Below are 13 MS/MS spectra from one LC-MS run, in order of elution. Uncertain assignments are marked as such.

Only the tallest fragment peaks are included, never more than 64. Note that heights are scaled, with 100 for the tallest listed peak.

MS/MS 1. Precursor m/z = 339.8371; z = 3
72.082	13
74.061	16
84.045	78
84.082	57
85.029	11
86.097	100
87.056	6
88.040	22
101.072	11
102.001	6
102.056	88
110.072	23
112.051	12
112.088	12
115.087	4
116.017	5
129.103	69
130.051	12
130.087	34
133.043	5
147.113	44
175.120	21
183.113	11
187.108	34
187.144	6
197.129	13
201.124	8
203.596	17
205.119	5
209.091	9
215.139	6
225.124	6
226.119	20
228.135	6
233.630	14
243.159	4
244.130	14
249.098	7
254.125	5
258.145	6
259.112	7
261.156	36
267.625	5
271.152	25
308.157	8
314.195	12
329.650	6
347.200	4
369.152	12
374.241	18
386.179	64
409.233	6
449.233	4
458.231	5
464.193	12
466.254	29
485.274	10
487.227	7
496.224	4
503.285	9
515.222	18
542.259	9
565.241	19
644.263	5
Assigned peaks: y1+ +K (147.113), y1++ (74.061), y2+ +N (261.156), y3+ +L (374.241), y4+ +E (503.285), b2+ +RN (271.152), b3+ +D (386.179), b4+ +E (515.222), b5+ +E (644.263), y1-H2O+ (129.103), y1-NH3+ (130.087), y2-NH3+ (244.130), y4-H2O+ (485.274), y5-NH3++ (308.157), b2-NH3+ (254.125), b3-NH3+ (369.152), a2+ (243.159), a4+ (487.227), imm E-H2O (84.045), imm K-NH3 (84.082), imm L/I (86.097), imm N (87.056), imm D (88.040), imm E (102.056), imm R-NH3 (112.088)
Match: RNDEELNK
Confidence in the match: very strong, 99%

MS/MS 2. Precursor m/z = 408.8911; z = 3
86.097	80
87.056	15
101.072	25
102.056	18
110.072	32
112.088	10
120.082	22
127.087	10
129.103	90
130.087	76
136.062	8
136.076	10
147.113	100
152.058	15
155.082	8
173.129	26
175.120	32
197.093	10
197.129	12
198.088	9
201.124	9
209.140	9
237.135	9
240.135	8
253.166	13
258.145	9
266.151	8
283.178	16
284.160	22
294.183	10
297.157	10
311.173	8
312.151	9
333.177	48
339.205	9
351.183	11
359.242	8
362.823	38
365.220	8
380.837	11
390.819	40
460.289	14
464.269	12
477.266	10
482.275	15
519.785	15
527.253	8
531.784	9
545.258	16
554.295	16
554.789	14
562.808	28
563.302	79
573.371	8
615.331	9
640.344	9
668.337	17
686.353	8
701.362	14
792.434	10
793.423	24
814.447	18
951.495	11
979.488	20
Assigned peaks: y1+ +K (147.113), y3+ +GE (333.177), y5+ +PD (545.258), y6+ +R (701.362), y6++ (351.183), y7+ +I (814.447), y8++ +L (464.269), y10++ +N[Ammonia-loss]T (563.302), b2+ +VN[Ammonia-loss] (197.093), y1-H2O+ (129.103), y1-NH3+ (130.087), y2-H2O+ (258.145), y5-H2O+ (527.253), y10-H2O++ (554.295), y10-NH3++ (554.789), internal-IRPD (482.275), imm L/I (86.097), imm E (102.056), imm R-NH3 (112.088)
Match: VN[Ammonia-loss]TLIRPDGEK
Confidence in the match: moderate, 70%
Also possible: other [very weak, 30%]

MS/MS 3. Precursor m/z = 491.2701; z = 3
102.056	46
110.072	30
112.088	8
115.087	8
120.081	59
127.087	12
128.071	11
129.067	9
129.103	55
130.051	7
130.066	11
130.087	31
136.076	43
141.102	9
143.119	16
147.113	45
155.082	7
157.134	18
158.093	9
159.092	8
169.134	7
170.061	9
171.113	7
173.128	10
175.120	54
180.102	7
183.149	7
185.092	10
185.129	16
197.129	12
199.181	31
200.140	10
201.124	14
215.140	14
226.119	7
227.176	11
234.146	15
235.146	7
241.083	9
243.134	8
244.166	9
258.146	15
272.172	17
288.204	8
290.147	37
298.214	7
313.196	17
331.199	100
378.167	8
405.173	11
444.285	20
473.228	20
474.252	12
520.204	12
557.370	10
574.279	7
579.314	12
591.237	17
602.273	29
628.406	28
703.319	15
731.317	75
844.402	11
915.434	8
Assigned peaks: y1+ +K (147.113), y2+ +S (234.146), y3+ +P (331.199), y4+ +I (444.285), y5+ +I (557.370), y6+ +A (628.406), b2+ +[Carbamidomethyl]-RV (313.196), b3+ +C[Carbamidomethyl] (473.228), b4+ +E (602.273), b5+ +E (731.317), b6+ +I (844.402), b7+ +A (915.434), y1-H2O+ (129.103), y1-NH3+ (130.087), a4+ (574.279), a5+ (703.319), internal-IAI (298.214), imm E (102.056), imm R-NH3 (112.088)
Match: [Carbamidomethyl]-RVC[Carbamidomethyl]EEIAIIPSK
Confidence in the match: moderate, 70%
Also possible: other [very weak, 30%]

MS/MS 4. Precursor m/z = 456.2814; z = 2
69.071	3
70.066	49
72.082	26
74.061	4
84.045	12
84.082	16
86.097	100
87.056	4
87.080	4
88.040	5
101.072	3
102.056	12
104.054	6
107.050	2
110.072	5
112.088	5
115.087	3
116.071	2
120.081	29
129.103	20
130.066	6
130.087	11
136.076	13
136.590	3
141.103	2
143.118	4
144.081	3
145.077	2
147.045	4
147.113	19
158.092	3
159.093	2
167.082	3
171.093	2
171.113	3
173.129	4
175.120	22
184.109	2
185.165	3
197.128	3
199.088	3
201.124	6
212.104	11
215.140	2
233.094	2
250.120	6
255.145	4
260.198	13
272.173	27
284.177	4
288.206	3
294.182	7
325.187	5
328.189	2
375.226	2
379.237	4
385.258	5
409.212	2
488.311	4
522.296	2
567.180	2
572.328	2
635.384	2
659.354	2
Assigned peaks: y1+ +K (147.113), y2+ +I (260.198), y3+ +D (375.226), y4+ +L (488.311), b2+ +PN (212.104), b3+ +L (325.187), y1-H2O+ (129.103), y1-NH3+ (130.087), a2+ (184.109), internal-VLD (328.189), imm P (70.066), imm V (72.082), imm K-NH3 (84.082), imm L/I (86.097), imm N (87.056), imm D (88.040)
Match: PNLVLDIK
Confidence in the match: moderate, 70%
Also possible: PNLVLDLK [very weak, 5%]; other [very weak, 25%]
Leucine and isoleucine cannot be told apart here.

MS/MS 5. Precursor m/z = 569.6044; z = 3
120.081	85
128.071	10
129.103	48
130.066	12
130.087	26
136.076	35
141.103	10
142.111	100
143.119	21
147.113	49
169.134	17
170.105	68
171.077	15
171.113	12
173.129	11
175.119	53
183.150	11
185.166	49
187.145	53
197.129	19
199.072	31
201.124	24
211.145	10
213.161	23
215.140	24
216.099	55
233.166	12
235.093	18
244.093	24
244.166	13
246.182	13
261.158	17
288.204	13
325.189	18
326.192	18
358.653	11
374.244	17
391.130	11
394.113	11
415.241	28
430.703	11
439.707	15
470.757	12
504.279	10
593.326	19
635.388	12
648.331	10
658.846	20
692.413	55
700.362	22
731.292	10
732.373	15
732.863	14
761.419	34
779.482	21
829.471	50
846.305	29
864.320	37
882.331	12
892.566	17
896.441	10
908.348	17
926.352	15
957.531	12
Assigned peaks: y1+ +R (175.119), y2+ +L (288.204), y5+ +SLF (635.388), y6+ +G (692.413), y7+ +H (829.471), y7++ (415.241), y8+ +Q (957.531), y10++ +DL (593.326), y11++ +M (658.846), b2+ +[Carbamidomethyl]-GE (244.093), b3+ +M[Oxidation] (391.130), y8-NH3++ (470.757), a2+ (216.099), internal-LFL (374.244), internal-M[Oxidation]MD (394.113), imm F (120.081)
Match: [Carbamidomethyl]-GEM[Oxidation]MDLQHGSLFLR
Confidence in the match: moderate, 70%
Also possible: GE[Carbamidomethyl]M[Oxidation]MDLQHGSLFLR [very weak, 5%]; other [very weak, 25%]
Positional isomers that this scan does not fully resolve.

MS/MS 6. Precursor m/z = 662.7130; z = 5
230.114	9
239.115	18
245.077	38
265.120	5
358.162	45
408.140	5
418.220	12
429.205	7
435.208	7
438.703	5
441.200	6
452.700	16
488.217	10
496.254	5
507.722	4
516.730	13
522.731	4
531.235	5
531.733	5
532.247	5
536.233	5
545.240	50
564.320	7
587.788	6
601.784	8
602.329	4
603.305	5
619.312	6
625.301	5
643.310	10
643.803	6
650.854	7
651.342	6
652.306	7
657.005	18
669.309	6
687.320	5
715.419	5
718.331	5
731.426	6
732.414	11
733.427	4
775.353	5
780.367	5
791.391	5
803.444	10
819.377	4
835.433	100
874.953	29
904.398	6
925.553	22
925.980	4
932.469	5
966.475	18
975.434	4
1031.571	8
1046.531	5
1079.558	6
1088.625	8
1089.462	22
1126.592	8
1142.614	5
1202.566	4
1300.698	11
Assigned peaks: no assignments
Match: no reliable match

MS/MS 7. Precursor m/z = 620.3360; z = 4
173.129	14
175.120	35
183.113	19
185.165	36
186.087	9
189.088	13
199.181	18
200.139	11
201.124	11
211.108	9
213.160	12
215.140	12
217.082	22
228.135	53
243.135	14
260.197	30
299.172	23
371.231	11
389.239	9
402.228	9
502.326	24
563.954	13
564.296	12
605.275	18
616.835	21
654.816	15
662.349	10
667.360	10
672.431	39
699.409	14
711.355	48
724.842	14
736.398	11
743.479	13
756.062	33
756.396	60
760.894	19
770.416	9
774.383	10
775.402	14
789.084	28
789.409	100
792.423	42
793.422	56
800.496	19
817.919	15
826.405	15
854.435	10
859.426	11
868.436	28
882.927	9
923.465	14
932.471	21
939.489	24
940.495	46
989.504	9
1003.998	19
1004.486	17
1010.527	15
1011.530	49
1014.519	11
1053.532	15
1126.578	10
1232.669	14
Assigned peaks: y2+ +IK (260.197), y3+ +E (389.239), y4+ +L (502.326), y6+ +GL (672.431), y8+ +GA (800.496), y21+++ (756.062), y22+++ +V (789.084), b2+ +IV (213.160), b7+ (793.422), b12++ (711.355), b13++ +V (760.894), b14++ +G (789.409), b16++ +TG (868.436), b18++ +AG (932.471), y3-H2O+ (371.231), b16-H2O++ (859.426), b18-H2O++ (923.465), a2+ (185.165), internal-GAG (186.087), internal-EL-CO (215.140), internal-EL (243.135), internal-GAGL (299.172), y21+++ isotope (756.396)
Match: IVSRPE[Dehydrated]ELREDDVGTGAGLLEIK
Confidence in the match: very weak, 30%
Also possible: IVSRPEE[Dehydrated]LREDDVGTGAGLLEIK [very weak, 30%]; IVS[Dehydrated]RPEELREDDVGTGAGLLEIK [very weak, 20%]; other [very weak, 20%]
Positional isomers that this scan does not fully resolve.

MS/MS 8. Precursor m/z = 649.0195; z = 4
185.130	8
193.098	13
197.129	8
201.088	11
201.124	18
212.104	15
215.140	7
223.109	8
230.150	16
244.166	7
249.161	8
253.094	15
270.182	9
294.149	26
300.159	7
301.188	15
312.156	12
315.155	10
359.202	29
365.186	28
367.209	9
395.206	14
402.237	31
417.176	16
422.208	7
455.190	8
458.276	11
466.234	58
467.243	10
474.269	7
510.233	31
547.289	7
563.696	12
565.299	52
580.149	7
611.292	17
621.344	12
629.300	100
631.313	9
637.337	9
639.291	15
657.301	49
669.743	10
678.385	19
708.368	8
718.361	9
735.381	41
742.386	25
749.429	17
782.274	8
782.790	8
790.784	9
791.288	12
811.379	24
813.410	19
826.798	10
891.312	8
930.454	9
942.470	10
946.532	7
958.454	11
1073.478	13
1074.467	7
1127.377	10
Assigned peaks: y2+ +M[Oxidation]K (294.149), y3+ +A (365.186), y4+ +T (466.234), y5+ +Y (629.300), y5++ (315.155), y6+ +L (742.386), y7+ +A (813.410), y8+ +E (942.470), b4+ (395.206), b5+ +D (510.233), b6+ +F (657.301), b8+ +PG (811.379), b9+ +F (958.454), b10++ +D[Cation:Fe] (563.696), b14++ (790.784), y3-CH4SO+ (301.188), y4-CH4SO+ (402.237), y5-CH4SO+ (565.299), y5-H2O+ (611.292), y6-CH4SO+ (678.385), b6-H2O+ (639.291), b14-NH3++ (782.274), a3+ (230.150), a4+ (367.209), a9+ (930.454), internal-AL (185.130), internal-AE (201.088), internal-SI (201.124), internal-PN (212.104), internal-HD (253.094), internal-DFPG (417.176), internal-PNQD (455.190), b14++ isotope (791.288)
Match: GSIHDFPGFDPNQDAEALYTAM[Oxidation]K + an iron(III) ion in place of three protons (+52.911 Da) (site open)
Confidence in the match: strong, 90%

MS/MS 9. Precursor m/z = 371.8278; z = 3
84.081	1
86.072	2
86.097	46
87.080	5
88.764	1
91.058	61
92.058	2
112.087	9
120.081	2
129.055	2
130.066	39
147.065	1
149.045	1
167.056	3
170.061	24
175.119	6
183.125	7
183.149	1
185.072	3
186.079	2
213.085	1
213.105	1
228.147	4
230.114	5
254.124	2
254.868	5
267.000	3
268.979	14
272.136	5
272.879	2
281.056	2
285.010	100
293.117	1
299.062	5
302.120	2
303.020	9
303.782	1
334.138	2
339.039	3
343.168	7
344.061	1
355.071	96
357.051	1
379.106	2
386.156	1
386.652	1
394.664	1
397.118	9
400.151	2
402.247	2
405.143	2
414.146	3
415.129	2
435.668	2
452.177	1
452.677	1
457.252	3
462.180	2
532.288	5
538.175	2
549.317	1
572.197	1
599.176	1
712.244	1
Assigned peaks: y1+ +R (175.119), y3+ +LN (402.247), y4+ +F (549.317), y6++ +D[Cation:Fe]W (452.177), y2-NH3+ (272.136), y4-NH3+ (532.288), a2+ (183.149), imm L/I (86.097), imm R-NH3 (112.087), imm F (120.081)
Match: IPDWFLNR plus an iron(III) ion in place of three protons (+52.911 Da), site not determined
Confidence in the match: weak, 40%
Also possible: other [weak, 60%]

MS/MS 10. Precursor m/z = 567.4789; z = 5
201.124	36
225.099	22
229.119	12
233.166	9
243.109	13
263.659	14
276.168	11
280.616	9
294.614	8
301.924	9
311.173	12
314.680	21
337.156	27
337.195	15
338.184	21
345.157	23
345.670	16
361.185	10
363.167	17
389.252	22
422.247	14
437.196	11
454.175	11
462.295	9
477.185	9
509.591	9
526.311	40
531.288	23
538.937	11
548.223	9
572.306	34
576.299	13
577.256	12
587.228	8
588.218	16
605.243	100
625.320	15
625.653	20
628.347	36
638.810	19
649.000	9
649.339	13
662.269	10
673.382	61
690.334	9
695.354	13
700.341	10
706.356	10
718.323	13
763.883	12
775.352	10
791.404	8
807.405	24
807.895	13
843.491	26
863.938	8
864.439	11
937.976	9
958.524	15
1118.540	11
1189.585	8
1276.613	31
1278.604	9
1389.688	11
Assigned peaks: y2+ +TR (276.168), y3+ +L (389.252), y4+ +H (526.311), y4++ (263.659), y5+ +F (673.382), y5++ (337.195), y7+ +GI (843.491), y7++ (422.247), y8+ +D (958.524), y9+ +C[Carbamidomethyl] (1118.540), y10+ +A (1189.585), y11+ +S (1276.613), y11++ (638.810), y12+ +I (1389.688), y12++ (695.354), y13++ +H (763.883), y13+++ (509.591), y14++ +S (807.405), y15++ +L (863.938), y15+++ (576.299), y16+++ +F (625.320), y17+++ +A (649.000), b5+ (437.196), b6+ +Q[Ammonia-loss] (548.223), b7+ +G (605.243), b8+ +L (718.323), b9+ +G (775.352), b7-H2O+ (587.228), b7-NH3+ (588.218), b7-NH3++ (294.614), a8+ (690.334), internal-LS (201.124), internal-SH (225.099), internal-GNA (243.109), internal-LSH (338.184), y16+++ isotope (625.653), y17+++ isotope (649.339), y15++ isotope (864.439)
Match: GAHNGQ[Ammonia-loss]GLGNAFLSHISAC[Carbamidomethyl]DGIFHLTR
Confidence in the match: weak, 50%
Also possible: GAHN[Ammonia-loss]GQGLGNAFLSHISAC[Carbamidomethyl]DGIFHLTR [very weak, 20%]; other [very weak, 30%]
Positional isomers that this scan does not fully resolve.

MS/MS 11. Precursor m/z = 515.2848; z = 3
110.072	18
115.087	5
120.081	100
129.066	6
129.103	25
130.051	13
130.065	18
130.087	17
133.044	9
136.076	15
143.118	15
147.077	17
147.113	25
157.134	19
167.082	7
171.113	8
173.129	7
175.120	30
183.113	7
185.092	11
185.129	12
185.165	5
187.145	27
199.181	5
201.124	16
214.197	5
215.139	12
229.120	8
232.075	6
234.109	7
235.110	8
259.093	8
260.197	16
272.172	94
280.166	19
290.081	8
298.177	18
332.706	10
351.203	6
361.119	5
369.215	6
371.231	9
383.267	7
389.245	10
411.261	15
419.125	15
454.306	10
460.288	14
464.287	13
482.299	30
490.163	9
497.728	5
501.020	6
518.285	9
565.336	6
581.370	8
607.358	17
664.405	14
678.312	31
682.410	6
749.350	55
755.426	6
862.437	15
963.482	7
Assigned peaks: y1+ +K (147.113), y2+ +L (260.197), y4+ +EE (518.285), y5+ +C[Carbamidomethyl] (678.312), y6+ +A (749.350), y7+ +L (862.437), y8+ +T (963.482), b2+ +PS (185.092), b3+ +I (298.177), b4+ +I (411.261), b5+ +A (482.299), b6+ +V (581.370), b7+ +T (682.410), y1-H2O+ (129.103), y1-NH3+ (130.087), y3-H2O+ (371.231), b2-H2O+ (167.082), b3-H2O+ (280.166), b5-H2O+ (464.287), b7-H2O+ (664.405), a4+ (383.267), a5+ (454.306), internal-AC[Carbamidomethyl]E (361.119), internal-C[Carbamidomethyl]EE (419.125), internal-AC[Carbamidomethyl]EE (490.163), imm C(cam) (133.044)
Match: PSIIAVTLAC[Carbamidomethyl]EELK
Confidence in the match: very strong, 99%

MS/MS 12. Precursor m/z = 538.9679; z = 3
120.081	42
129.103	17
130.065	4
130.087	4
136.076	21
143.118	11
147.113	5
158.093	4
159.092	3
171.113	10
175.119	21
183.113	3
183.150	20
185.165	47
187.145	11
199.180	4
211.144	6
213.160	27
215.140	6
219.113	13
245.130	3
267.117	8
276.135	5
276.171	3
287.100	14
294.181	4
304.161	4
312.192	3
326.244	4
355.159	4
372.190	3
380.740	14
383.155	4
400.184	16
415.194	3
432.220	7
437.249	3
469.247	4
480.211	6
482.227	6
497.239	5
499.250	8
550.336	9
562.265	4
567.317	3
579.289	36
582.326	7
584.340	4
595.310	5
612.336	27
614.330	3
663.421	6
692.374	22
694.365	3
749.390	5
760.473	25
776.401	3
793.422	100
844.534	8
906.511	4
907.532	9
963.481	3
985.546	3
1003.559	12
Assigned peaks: y1+ +R (175.119), y2+ +E (304.161), y3+ +Q (432.220), y4+ +F (579.289), y5+ +I (692.374), y6+ +T (793.422), y7+ +I (906.511), y8+ +P (1003.559), b2+ +LV (213.160), b3+ +I (326.244), b6+ +N[Deamidated]GN (612.336), y1-NH3+ (158.093), y3-NH3+ (415.194), y4-NH3+ (562.265), y6-NH3+ (776.401), y8-H2O+ (985.546), b6-NH3+ (595.310), a2+ (185.165), a6+ (584.340), internal-PI-CO (183.150), internal-IT-CO (187.145), internal-PI (211.144), internal-IT (215.140), internal-FQ (276.135), internal-N[Deamidated]GN (287.100), internal-PIT-H2O (294.181), internal-PIT (312.192), internal-IN[Deamidated]GN (400.184), imm F (120.081)
Match: LVIN[Deamidated]GNPITIFQER
Confidence in the match: strong, 90%
Also possible: LVINGN[Deamidated]PITIFQER [very weak, 5%]
Positional isomers that this scan does not fully resolve.

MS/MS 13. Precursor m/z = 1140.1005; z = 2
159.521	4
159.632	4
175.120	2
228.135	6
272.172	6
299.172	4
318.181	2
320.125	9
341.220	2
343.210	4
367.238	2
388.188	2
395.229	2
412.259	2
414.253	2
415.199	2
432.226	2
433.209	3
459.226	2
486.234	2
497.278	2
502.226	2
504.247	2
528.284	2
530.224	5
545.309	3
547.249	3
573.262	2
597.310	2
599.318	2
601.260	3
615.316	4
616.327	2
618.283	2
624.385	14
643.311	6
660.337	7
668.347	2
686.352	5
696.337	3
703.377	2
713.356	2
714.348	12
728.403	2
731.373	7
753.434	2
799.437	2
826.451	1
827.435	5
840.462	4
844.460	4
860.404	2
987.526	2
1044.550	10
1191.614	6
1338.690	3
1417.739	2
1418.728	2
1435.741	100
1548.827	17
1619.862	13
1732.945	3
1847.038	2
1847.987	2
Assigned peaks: y1+ +R (175.120), y2+ +P (272.172), y3+ +A (343.210), y6+ +PLA (624.385), y7+ +E (753.434), y8+ +S (840.462), y9+ +F (987.526), y10+ +G (1044.550), y11+ +F (1191.614), y12+ +F (1338.690), y13+ +P (1435.741), y14+ +L (1548.827), y15+ +A (1619.862), y16+ +L (1732.945), b3+ +N[Deamidated]GF (320.125), b4+ +L (433.209), b5+ +N (547.249), b6+ +L (660.337), b7+ +A (731.373), b8+ +L (844.460), y13-H2O+ (1417.739), b4-H2O+ (415.199), b5-NH3+ (530.224), b6-NH3+ (643.311), b7-H2O+ (713.356), b7-NH3+ (714.348), b8-H2O+ (826.451), b8-NH3+ (827.435), a7+ (703.377), internal-LN (228.135), internal-NLA (299.172), internal-GFL (318.181), internal-LNL (341.220), internal-LNLA (412.259), internal-GFLN (432.226)
Match: N[Deamidated]GFLNLALPFFGFSEPLAAPR
Confidence in the match: strong, 90%

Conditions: The sample is from Homo sapiens. Digested with trypsin. Precursor fragmentation: HCD.